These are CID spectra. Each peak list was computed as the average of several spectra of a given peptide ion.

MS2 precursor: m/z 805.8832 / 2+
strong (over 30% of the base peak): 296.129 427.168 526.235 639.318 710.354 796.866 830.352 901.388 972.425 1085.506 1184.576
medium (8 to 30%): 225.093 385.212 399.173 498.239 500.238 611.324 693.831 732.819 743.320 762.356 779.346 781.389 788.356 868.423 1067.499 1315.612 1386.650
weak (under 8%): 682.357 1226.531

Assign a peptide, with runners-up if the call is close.
SHAMVLAASNEDHTK
Assignment confidence: almost certain

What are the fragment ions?
b(2) (225.093) | b(3) (296.129) | y(3) (385.212) | a(4) (399.173) | b(4) (427.168) | a(5) (498.239) | y(4) (500.238) | b(5) (526.235) | a(6) (611.324) | b(6) (639.318) | a(7) (682.357) | y(13)^2+ (693.831) | b(7) (710.354) | b(14)^2+ (732.819) | y(6) (743.320) | y(14)^2+ (762.356) | b(8) (781.389) | precursor-H2O^2+ (796.866) | y(7) (830.352) | b(9) (868.423) | y(8) (901.388) | y(9) (972.425) | y(10)-H2O (1067.499) | y(10) (1085.506) | y(11) (1184.576) | b(12) (1226.531) | y(12) (1315.612) | y(13) (1386.650)

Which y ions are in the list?
y3, y4, y6, y7, y8, y9, y10, y11, y12, y13 and y14.

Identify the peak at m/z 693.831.
For m/z 693.831, the assignment is y(13)^2+: the last 13 residues (AMVLAASNEDHTK), charge 2+.